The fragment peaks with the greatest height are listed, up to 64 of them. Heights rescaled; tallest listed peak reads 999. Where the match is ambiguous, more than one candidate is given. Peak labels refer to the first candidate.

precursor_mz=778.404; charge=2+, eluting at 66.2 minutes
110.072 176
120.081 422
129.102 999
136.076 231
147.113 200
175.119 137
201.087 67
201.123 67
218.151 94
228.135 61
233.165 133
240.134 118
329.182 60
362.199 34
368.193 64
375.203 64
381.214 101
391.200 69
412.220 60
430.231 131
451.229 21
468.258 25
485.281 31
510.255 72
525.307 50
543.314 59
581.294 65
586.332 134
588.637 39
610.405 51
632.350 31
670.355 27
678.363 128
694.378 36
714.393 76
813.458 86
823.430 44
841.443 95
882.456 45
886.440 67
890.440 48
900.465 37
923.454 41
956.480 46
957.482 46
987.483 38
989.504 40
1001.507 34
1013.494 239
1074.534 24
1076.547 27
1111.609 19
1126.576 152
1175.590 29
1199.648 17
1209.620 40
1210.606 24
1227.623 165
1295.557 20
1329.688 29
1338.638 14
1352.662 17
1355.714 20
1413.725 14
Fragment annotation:
y1-H2O 129.102
F immonium 120.081
y9 1013.494
Y immonium 136.076
y1 147.113
y11 1227.623
y10 1126.576
b4 430.231
y12 2+ 678.363
y3 381.214
y7 841.443
y2 218.151
y4 510.255
y2-NH3 201.123
b2 201.087
y5 581.294
b3 329.182
b4-H2O 412.220
b5 543.314
b5-H2O 525.307
y8 M+1 957.482
y8 956.480
y7-H2O 823.430
y11-H2O 1209.620
y6 694.378
b11 1175.590
y11-NH3 1210.606
y12 1355.714
Best candidate: AEKTLGDFLAEYAK
Estimated confidence: confident, 99%
Mods: none
Calculated mass: 1554.7930 Da
Cleavages seen: 12 of 13
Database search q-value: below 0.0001
Organism: Mus musculus

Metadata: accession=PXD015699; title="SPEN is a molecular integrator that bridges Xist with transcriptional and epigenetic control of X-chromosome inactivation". Sample from Mus musculus. Sample details: material: nuclear extract; extract: GFP-trap immunoprecipitate. The proteins had been digested by trypsin. The instrument in this experiment was Q Exactive HF-X; ions were fragmented by HCD.